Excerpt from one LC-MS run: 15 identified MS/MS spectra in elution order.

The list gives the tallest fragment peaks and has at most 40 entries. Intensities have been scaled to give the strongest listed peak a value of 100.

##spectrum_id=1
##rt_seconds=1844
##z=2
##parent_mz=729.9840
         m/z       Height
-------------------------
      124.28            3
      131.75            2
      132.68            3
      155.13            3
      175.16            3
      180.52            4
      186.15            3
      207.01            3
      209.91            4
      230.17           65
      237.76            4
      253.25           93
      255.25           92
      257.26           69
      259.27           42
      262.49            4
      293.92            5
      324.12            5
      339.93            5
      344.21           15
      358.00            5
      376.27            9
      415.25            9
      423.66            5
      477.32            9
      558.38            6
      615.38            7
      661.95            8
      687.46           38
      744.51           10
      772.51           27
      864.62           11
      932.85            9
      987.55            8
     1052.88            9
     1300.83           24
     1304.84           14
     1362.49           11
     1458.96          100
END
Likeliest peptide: (tmt)-NAK(tmt)PITK(tmt) (confidence 0.98)
Intensity explained: 38%
Observed mass: 1457.953 Da
Order not fixed by the main ion series: P4-I5
Peak identities: 230.17 -> intact tag; 344.21 -> b1; 376.27 -> y1; 415.25 -> b2; 477.32 -> y2; 558.38 -> y6²⁺; 687.46 -> y4; 744.51 -> a3; 772.51 -> b3; 1458.96 -> p

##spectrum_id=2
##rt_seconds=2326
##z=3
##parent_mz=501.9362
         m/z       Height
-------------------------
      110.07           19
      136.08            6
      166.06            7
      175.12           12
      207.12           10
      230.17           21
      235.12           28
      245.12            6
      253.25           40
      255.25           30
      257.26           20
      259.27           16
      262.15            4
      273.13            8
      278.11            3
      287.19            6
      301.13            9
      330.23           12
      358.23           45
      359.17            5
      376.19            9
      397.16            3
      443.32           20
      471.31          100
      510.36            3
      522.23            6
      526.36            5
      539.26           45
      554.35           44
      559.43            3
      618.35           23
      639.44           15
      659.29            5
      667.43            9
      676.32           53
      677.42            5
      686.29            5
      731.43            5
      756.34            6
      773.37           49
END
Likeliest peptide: (tmt)-GALM(ox)LPHYNSR (confidence 0.99)
Intensity explained: 79%
Observed mass: 1502.787 Da
Order not fixed by the main ion series: none
Peak identities: 110.07 -> Imm-H; 136.08 -> Imm-Y; 175.12 -> y1; 207.12 -> internal PH-CO; 230.17 -> intact tag; 235.12 -> internal PH; 245.12 -> y2-NH3; 262.15 -> y2; 273.13 -> internal HY-CO; 278.11 -> internal YN; 287.19 -> b1; 301.13 -> internal HY; 330.23 -> a2; 358.23 -> b2; 359.17 -> y3-NH3; 376.19 -> y3; 443.32 -> a3; 471.31 -> b3; 522.23 -> y4-NH3; 539.26 -> y4; 554.35 -> b4-CH4SO; 618.35 -> b4; 659.29 -> y5-NH3; 667.43 -> b5-CH4SO; 676.32 -> y5; 731.43 -> b5; 756.34 -> y6-NH3; 773.37 -> y6

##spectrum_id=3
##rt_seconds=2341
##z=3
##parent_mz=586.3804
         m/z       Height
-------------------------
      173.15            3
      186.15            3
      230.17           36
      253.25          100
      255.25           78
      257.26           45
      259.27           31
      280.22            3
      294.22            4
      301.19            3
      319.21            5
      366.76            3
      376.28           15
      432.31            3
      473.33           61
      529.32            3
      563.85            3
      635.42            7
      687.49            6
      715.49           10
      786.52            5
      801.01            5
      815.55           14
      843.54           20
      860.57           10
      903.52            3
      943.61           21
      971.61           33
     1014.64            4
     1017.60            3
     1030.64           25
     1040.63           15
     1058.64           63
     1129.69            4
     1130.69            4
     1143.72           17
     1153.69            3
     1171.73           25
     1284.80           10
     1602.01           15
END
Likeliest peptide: (tmt)-K(tmt)QQQSLLPK(tmt) (confidence 0.99)
Intensity explained: 53%
Organism: Pisum sativum
Observed mass: 1756.119 Da
Order not fixed by the main ion series: none
Peak identities: 230.17 -> intact tag; 294.22 -> b1²⁺; 376.28 -> y1; 473.33 -> y2; 687.49 -> a2; 715.49 -> b2; 786.52 -> y5; 815.55 -> a3; 843.54 -> b3; 943.61 -> a4; 971.61 -> b4; 1030.64 -> a5; 1040.63 -> b5-H2O; 1058.64 -> b5; 1143.72 -> a6; 1153.69 -> b6-H2O; 1171.73 -> b6; 1284.80 -> b7

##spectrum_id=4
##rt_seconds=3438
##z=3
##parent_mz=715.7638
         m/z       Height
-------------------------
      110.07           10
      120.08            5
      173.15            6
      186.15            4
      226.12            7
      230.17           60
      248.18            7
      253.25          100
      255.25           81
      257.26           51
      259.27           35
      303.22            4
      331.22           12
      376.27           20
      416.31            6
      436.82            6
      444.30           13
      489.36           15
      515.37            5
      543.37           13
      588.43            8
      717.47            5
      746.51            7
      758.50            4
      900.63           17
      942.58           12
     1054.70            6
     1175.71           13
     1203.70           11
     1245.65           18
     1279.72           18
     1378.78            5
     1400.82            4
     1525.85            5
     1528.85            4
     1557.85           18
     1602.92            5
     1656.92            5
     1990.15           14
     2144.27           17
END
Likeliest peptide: [+229.1629]-TIVK[+229.1629]PGC[+45.9877]PQEVLK[+229.1629] (confidence 0.90)
Organism: Pisum sativum
Observed mass: 2144.270 Da
Peak identities: 230.17 -> intact tag; 303.22 -> a1; 331.22 -> b1; 376.27 -> y1; 416.31 -> a2; 444.30 -> b2; 489.36 -> y2; 515.37 -> a3; 543.37 -> b3; 588.43 -> y3; 717.47 -> y4; 900.63 -> b4; 942.58 -> y6; 1054.70 -> b6; 1175.71 -> a7; 1203.70 -> b7; 1245.65 -> y9; 1557.85 -> b10; 1602.92 -> y10; 1656.92 -> b11

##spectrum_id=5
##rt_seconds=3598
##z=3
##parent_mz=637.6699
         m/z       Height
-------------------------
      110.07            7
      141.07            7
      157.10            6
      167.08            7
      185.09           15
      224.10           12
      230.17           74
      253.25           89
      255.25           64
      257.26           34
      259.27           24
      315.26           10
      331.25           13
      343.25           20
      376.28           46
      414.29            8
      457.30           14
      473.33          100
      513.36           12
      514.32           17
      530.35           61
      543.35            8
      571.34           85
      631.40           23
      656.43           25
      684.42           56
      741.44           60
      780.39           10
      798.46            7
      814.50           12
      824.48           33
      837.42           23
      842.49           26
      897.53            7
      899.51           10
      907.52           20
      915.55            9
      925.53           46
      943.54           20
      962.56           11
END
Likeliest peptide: [+229.1629]-LNGGLGTTMGC[+45.9877]TGPK[+229.1629] (confidence 0.90)
Observed mass: 1909.988 Da
Peak identities: 230.17 -> intact tag; 315.26 -> a1; 343.25 -> b1; 376.28 -> y1; 457.30 -> b2; 473.33 -> y2; 514.32 -> b3; 530.35 -> y3; 543.35 -> a4; 571.34 -> b4; 631.40 -> y4; 656.43 -> a5; 684.42 -> b5; 741.44 -> b6; 780.39 -> y5; 814.50 -> a7; 824.48 -> b7-H2O; 837.42 -> y6; 842.49 -> b7; 915.55 -> a8; 925.53 -> b8-H2O; 943.54 -> b8

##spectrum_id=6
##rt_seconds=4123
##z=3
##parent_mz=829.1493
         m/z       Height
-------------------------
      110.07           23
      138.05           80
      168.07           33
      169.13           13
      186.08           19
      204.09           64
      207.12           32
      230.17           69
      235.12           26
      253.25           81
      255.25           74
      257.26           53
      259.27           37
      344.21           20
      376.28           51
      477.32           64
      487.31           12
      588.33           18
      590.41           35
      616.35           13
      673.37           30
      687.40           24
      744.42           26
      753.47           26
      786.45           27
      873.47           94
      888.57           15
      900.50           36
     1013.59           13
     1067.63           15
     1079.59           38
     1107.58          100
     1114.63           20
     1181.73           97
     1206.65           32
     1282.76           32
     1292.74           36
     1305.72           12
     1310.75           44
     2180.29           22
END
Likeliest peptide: (tmt)-NPFVGEPHVVLSQVYLTK(tmt) (confidence 0.99)
Intensity explained: 42%
Organism: Pisum sativum
Observed mass: 2484.426 Da
Order not fixed by the main ion series: P2-F3, P7-H8, S12-V14
Peak identities: 110.07 -> Imm-H; 230.17 -> intact tag; 344.21 -> b1; 376.28 -> y1; 477.32 -> y2; 588.33 -> b3; 590.41 -> y3; 687.40 -> b4; 744.42 -> b5; 753.47 -> y4; 873.47 -> b6; 1067.63 -> y7; 1079.59 -> a8; 1107.58 -> b8; 1206.65 -> b9; 1305.72 -> b10

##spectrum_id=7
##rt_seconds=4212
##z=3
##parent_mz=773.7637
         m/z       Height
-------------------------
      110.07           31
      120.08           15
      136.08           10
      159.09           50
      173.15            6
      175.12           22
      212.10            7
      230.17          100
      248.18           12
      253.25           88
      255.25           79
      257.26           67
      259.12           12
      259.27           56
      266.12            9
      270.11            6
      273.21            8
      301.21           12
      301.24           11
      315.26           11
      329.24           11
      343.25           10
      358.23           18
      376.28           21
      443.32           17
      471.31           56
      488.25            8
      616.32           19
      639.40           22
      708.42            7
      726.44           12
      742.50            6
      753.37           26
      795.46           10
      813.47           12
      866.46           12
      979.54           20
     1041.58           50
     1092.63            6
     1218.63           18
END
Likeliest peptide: (tmt)-AGLPASSIDWLLLHQANQR (confidence 0.99)
Intensity explained: 54%
Organism: Pisum sativum
Observed mass: 2318.269 Da
Order not fixed by the main ion series: P4-A5, I8-D9, A16-Q18
Peak identities: 110.07 -> Imm-H; 159.09 -> Imm-W; 175.12 -> y1; 230.17 -> intact tag; 266.12 -> internal HQ; 273.21 -> a1; 301.21 -> b1; 358.23 -> b2; 443.32 -> a3; 471.31 -> b3; 488.25 -> y4; 616.32 -> y5; 639.40 -> b5; 708.42 -> b6-H2O; 726.44 -> b6; 753.37 -> y6; 795.46 -> b7-H2O; 813.47 -> b7; 866.46 -> y7; 979.54 -> y8; 1041.58 -> b9; 1092.63 -> y9

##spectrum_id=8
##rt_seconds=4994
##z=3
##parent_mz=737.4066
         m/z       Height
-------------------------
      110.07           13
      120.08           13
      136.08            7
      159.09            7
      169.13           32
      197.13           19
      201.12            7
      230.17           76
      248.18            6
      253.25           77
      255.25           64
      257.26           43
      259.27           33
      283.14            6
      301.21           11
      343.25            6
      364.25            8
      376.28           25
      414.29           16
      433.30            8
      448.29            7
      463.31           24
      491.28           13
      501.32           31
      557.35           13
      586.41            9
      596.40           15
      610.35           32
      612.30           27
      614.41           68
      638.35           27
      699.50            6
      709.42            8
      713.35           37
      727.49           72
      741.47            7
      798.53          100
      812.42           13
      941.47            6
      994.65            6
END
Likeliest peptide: [+229.1629]-AISLLAPVMGSEVTC[+45.9877]SK[+229.1629] (confidence 0.90)
Organism: Pisum sativum
Observed mass: 2209.198 Da
Peak identities: 169.13 -> internal PV-CO; 197.13 -> internal PV; 201.12 -> internal IS; 230.17 -> intact tag; 301.21 -> b1; 376.28 -> y1; 414.29 -> b2; 463.31 -> y2; 501.32 -> b3; 586.41 -> a4; 596.40 -> b4-H2O; 612.30 -> y3; 614.41 -> b4; 699.50 -> a5; 713.35 -> y4; 727.49 -> b5; 798.53 -> b6; 812.42 -> y5; 941.47 -> y6; 994.65 -> b8

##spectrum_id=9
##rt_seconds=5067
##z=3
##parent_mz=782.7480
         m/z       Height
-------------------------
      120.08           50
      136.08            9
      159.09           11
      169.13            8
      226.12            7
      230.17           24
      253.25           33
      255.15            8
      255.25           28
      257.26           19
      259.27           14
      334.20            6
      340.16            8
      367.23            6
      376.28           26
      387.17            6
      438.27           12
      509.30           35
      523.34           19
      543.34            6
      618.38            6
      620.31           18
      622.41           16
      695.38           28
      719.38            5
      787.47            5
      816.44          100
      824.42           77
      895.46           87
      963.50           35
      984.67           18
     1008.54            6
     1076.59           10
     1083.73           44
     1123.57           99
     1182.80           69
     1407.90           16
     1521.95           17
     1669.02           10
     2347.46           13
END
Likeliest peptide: (tmt)-HAAWEALDFLFPVGQYPR (confidence 0.99)
Intensity explained: 62%
Observed mass: 2345.222 Da
Order not fixed by the main ion series: G14-R18
Peak identities: 120.08 -> Imm-F; 136.08 -> Imm-Y; 159.09 -> Imm-W; 230.17 -> intact tag; 255.15 -> y2-NH3; 367.23 -> b1; 387.17 -> internal AWE; 438.27 -> b2; 509.30 -> b3; 620.31 -> y5; 695.38 -> b4; 719.38 -> y6; 816.44 -> y7; 824.42 -> b5; 895.46 -> b6; 963.50 -> y8; 1008.54 -> b7; 1076.59 -> y9; 1123.57 -> b8

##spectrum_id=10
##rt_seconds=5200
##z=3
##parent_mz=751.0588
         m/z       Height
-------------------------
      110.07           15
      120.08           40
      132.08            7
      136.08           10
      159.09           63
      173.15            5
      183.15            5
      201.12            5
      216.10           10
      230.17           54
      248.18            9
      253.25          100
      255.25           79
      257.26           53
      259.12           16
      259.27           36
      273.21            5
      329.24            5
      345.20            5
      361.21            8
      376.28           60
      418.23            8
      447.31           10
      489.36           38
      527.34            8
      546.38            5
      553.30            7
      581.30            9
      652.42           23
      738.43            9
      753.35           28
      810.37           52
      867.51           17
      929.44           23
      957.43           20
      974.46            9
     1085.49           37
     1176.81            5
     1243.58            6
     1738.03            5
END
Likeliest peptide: (tmt)-MGYGDGFQWLSQYIK(tmt) (confidence 0.99)
Intensity explained: 56%
Organism: Pisum sativum
Observed mass: 2250.155 Da
Order not fixed by the main ion series: G4-D5, W9-L10, S11-Q12
Peak identities: 120.08 -> Imm-F; 136.08 -> Imm-Y; 159.09 -> Imm-W; 201.12 -> internal LS; 216.10 -> internal SQ; 230.17 -> intact tag; 361.21 -> b1; 376.28 -> y1; 418.23 -> b2; 489.36 -> y2; 553.30 -> a3; 581.30 -> b3; 652.42 -> y3; 753.35 -> b5; 810.37 -> b6; 867.51 -> y5; 929.44 -> a7; 957.43 -> b7; 1085.49 -> b8

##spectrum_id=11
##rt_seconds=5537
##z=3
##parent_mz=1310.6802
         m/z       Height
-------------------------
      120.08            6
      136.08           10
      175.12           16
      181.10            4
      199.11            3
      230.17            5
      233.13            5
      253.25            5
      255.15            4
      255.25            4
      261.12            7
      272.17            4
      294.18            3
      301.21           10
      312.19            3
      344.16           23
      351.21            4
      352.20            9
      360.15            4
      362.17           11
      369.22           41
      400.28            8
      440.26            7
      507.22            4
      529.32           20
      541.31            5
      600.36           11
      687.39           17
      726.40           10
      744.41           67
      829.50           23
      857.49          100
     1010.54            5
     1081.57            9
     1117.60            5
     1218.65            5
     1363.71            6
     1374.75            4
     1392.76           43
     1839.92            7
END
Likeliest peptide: (tmt)-AVEASGIPYTYVSSNAFAGYFLPTLAQQNVTAPPR (confidence 0.99)
Intensity explained: 98%
Organism: Pisum sativum
Observed mass: 3929.019 Da
Order not fixed by the main ion series: P8-Y9, Y11-A16, F17-L22, P23-L25, Q27-V30
Peak identities: 120.08 -> Imm-F; 136.08 -> Imm-Y; 175.12 -> y1; 181.10 -> internal PT-H2O; 199.11 -> internal PT; 230.17 -> intact tag; 233.13 -> internal PY-CO; 255.15 -> y2-NH3; 261.12 -> internal PY; 272.17 -> y2; 294.18 -> internal LPT-H2O; 301.21 -> b1; 312.19 -> internal LPT; 344.16 -> internal PYT-H2O; 351.21 -> y3-H2O; 352.20 -> y3-NH3; 360.15 -> internal SSNA; 362.17 -> internal PYT; 369.22 -> y3; 400.28 -> b2; 440.26 -> y4; 529.32 -> b3; 541.31 -> y5; 600.36 -> b4; 687.39 -> b5; 726.40 -> b6-H2O; 744.41 -> b6; 829.50 -> a7; 857.49 -> b7; 1010.54 -> y9; 1081.57 -> y10; 1117.60 -> b9; 1218.65 -> b10; 1363.71 -> b11-H2O; 1374.75 -> y13-H2O; 1392.76 -> y13; 1839.92 -> b16

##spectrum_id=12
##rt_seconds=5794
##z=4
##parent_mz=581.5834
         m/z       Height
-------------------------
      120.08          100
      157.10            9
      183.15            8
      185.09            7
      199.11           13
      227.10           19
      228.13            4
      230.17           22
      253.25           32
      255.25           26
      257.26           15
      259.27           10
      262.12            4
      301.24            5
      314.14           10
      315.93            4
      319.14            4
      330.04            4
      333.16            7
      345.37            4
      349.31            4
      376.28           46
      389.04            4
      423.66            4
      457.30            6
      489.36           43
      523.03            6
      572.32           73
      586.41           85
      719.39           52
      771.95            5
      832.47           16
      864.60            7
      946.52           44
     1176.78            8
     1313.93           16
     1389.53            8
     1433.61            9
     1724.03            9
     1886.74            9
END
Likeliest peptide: (tmt)-VQDFLNFAISPEFPLK(tmt) (confidence 0.99)
Intensity explained: 74%
Organism: Pisum sativum
Observed mass: 2322.304 Da
Order not fixed by the main ion series: V1-Q2, F7-F13
Peak identities: 120.08 -> Imm-F; 157.10 -> internal SP-CO; 185.09 -> internal SP; 199.11 -> internal PE-CO; 227.10 -> internal PE; 228.13 -> internal LN; 230.17 -> intact tag; 262.12 -> internal NF; 301.24 -> a1; 314.14 -> internal SPE; 333.16 -> internal NFA; 376.28 -> y1; 457.30 -> b2; 489.36 -> y2; 572.32 -> b3; 586.41 -> y3; 719.39 -> b4; 832.47 -> b5; 946.52 -> b6

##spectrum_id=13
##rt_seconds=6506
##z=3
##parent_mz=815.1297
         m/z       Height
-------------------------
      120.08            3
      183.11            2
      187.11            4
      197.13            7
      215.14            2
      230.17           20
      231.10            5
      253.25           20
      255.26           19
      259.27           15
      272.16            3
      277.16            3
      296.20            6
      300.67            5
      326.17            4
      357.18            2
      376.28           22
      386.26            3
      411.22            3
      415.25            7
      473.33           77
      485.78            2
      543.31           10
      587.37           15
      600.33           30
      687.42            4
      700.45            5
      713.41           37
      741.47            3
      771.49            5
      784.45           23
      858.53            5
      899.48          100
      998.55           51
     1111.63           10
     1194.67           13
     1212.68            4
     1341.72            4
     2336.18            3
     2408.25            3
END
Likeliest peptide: (tmt)-NAQGLADVLTEMLSALNPK(tmt) (confidence 0.99)
Intensity explained: 82%
Organism: Pisum sativum
Observed mass: 2442.367 Da
Order not fixed by the main ion series: N1-A2, M12-L13
Peak identities: 197.13 -> internal LT-H2O; 215.14 -> internal LT; 230.17 -> intact tag; 231.10 -> internal TE; 272.16 -> internal LSA; 357.18 -> internal GLAD; 376.28 -> y1; 415.25 -> b2; 473.33 -> y2; 543.31 -> b3; 587.37 -> y3; 600.33 -> b4; 700.45 -> y4; 713.41 -> b5; 771.49 -> y5; 784.45 -> b6; 858.53 -> y6; 899.48 -> b7; 998.55 -> b8; 1111.63 -> b9; 1194.67 -> b10-H2O; 1212.68 -> b10; 1341.72 -> b11

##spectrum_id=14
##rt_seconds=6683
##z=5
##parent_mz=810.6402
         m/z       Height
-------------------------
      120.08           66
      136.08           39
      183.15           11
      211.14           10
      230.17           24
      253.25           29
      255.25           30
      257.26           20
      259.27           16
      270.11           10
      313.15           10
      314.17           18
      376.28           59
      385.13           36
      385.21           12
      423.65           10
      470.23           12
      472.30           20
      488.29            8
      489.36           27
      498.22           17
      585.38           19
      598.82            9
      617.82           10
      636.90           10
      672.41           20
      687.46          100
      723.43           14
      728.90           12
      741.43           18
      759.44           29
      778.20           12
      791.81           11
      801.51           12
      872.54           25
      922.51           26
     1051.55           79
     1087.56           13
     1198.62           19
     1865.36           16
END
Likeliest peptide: (tmt)-ELLSSYEFPGDDIPIVSGSALLALEALM(ox)ANPTLK(tmt) (confidence 0.90)
Intensity explained: 77%
Observed mass: 4048.165 Da
Order not fixed by the main ion series: E1-L2, P9-A23, L24-M28, P31-T32
Peak identities: 120.08 -> Imm-F; 136.08 -> Imm-Y; 183.15 -> internal IP-CO; 211.14 -> internal IP; 230.17 -> intact tag; 270.11 -> internal PGD; 313.15 -> internal NPT; 314.17 -> internal ALE; 376.28 -> y1; 385.13 -> internal PGDD; 385.21 -> internal ALEA; 472.30 -> b2; 489.36 -> y2; 498.22 -> internal PGDDI; 585.38 -> b3; 672.41 -> b4; 687.46 -> y4; 723.43 -> y11²⁺; 741.43 -> b5-H2O; 759.44 -> b5; 801.51 -> y5; 872.54 -> y6; 922.51 -> b6; 1051.55 -> b7; 1198.62 -> b8

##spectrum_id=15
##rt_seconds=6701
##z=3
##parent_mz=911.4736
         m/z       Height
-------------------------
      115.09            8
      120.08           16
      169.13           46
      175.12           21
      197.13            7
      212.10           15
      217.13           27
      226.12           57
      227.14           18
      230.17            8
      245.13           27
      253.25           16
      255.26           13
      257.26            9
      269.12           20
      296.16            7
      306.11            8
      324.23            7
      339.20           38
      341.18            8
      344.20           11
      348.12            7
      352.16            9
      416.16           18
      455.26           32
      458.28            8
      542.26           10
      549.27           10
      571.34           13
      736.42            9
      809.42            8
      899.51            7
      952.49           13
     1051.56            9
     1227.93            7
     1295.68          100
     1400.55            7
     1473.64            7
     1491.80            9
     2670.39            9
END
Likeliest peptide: (ac)-ALNPQLFPNGM(ox)PVPFVSEMFVLAR (confidence 0.90)
Intensity explained: 46%
Organism: Pisum sativum
Observed mass: 2731.399 Da
Order not fixed by the main ion series: A1-L2, P4-M11, P12-V13, P14-F15, S17-E18, M19-A23
Peak identities: 120.08 -> Imm-F; 175.12 -> y1; 227.14 -> b2; 269.12 -> internal PNG; 339.20 -> internal PQL; 341.18 -> b3; 344.20 -> internal VPF; 348.12 -> internal SEM; 416.16 -> internal PNGM(ox); 549.27 -> b5-NH3; 736.42 -> y6; 809.42 -> b7-NH3; 952.49 -> y8; 1051.56 -> y9; 1295.68 -> y11; 1491.80 -> y13

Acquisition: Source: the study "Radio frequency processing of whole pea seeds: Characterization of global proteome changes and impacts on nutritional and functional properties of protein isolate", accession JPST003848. Origin (species): Lathyrus oleraceus subsp. oleraceus. Recorded for this sample: material: seed protein isolate. Enzyme: trypsin. MS/MS acquired on Q Exactive.